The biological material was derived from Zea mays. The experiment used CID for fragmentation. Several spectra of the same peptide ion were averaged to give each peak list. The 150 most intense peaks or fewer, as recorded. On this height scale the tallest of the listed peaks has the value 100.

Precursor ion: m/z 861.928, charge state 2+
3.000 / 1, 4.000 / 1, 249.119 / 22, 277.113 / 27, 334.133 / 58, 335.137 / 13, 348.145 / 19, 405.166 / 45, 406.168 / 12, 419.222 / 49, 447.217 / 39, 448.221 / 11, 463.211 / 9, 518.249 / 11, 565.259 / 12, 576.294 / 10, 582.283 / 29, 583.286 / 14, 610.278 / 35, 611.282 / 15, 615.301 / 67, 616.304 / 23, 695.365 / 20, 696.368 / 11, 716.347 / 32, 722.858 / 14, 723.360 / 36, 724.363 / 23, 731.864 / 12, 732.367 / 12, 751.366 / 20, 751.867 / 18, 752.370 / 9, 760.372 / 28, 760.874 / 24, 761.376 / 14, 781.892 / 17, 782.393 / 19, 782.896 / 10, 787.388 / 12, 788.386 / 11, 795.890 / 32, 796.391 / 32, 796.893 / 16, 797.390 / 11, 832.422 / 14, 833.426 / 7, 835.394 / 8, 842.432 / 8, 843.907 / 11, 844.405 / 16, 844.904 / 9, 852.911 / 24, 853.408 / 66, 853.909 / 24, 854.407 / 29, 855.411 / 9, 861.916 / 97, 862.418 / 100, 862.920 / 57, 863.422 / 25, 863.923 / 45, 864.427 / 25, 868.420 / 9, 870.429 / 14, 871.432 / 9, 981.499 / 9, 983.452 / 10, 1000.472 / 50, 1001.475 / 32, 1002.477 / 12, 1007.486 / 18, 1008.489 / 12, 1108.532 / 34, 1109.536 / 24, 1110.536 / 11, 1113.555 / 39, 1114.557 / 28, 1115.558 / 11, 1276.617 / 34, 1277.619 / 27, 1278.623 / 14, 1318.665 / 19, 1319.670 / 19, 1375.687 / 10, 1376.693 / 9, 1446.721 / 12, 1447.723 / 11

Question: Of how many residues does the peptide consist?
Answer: It contains 16 residues.

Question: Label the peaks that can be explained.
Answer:
* 348.15 = y4
* 405.17 = y5 +G
* 518.25 = y6 +L
* 615.30 = y7 +P
* 716.35 = y8 +T
* 853.41 = y9 +H
* 1000.47 = y10 +F
* 1113.56 = y11 +L
* 1276.62 = y12 +Y
* 1446.72 = y14 +GL
* 277.11 = b2 +FE
* 334.13 = b3 +G
* 447.22 = b4 +L
* 610.28 = b5 +Y
* 723.36 = b6 +L
* 870.43 = b7 +F
* 1007.49 = b8 +H
* 1108.53 = b9 +T
* 1318.67 = b11 +PL
* 1375.69 = b12 +G
* 731.86 = b13++ +S
* 760.37 = b14++ +G
* 795.89 = b15++ +A
* 835.39 = y9-H2O
* 983.45 = y10-NH3
* 722.86 = b13-H2O++
* 751.37 = b14-H2O++
* 249.12 = a2
* 419.22 = a4
* 582.28 = a5
* 695.37 = a6
* 842.43 = a7
* 852.91 = parent-H2O++
* 861.92 = parent++
* 463.21 = int EGLY
* 335.14 = b3 iso1
* 406.17 = y5 iso1
* 448.22 = b4 iso1
* 583.29 = a5 iso1
* 611.28 = b5 iso1
* 616.30 = y7 iso1
* 696.37 = a6 iso1
* 724.36 = b6 iso1
* 732.37 = b13++ iso1
* 751.87 = b14-H2O++ iso1
* 752.37 = b14-H2O++ iso2
* 760.87 = b14++ iso1
* 761.38 = b14++ iso2
* 796.39 = b15++ iso1
* 796.89 = b15++ iso2
* 797.39 = b15++ iso3
* 854.41 = y9 iso1
* 855.41 = y9 iso2
* 862.42 = parent++ iso1
* 862.92 = parent++ iso2
* 863.42 = parent++ iso3
* 871.43 = b7 iso1
* 1001.48 = y10 iso1
* 1002.48 = y10 iso2
* 1008.49 = b8 iso1
* 1109.54 = b9 iso1
* 1110.54 = b9 iso2
* 1114.56 = y11 iso1
* 1115.56 = y11 iso2
* 1277.62 = y12 iso1
* 1278.62 = y12 iso2
* 1319.67 = b11 iso1
* 1376.69 = b12 iso1
* 1447.72 = y14 iso1

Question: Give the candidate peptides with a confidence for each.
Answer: FEGLYLFHTPLGSGAN 99%

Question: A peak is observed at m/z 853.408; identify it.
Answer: Peak at m/z 853.408, assigned y9: the last 9 residues (HTPLGSGAN), charge 1+.

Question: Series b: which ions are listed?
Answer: b2, b3, b4, b5, b6, b7, b8, b9, b11, b12, b13, b14 and b15.

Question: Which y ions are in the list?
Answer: y4, y5, y6, y7, y8, y9, y10, y11, y12 and y14.